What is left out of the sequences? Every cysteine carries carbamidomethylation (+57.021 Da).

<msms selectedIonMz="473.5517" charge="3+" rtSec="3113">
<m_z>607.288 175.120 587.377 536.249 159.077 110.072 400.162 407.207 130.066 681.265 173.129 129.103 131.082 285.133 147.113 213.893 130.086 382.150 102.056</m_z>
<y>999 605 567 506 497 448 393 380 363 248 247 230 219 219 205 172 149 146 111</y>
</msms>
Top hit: HFDPDSLAETMR
Reliability: 99%
Mods: none | Precursor error: +2.6 ppm | Matched intensity: 60% | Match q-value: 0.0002 | Order taken from the database: H1-F2, P4-L7, T10-M11
Peak assignments:
E immonium: 102.06
H immonium: 110.07
y1+: 175.12
b2+: 285.13
b3-H2O+: 382.15
b3+: 400.16
y3+: 407.21
y4+: 536.25
y5+: 607.29
b6-H2O+: 681.27

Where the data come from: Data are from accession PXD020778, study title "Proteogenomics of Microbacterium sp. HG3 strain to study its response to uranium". Sample: Microbacterium sp. Experimental condition: strain: HG3. Enzyme used for proteolysis: trypsin. Spectrometer: Q Exactive HF.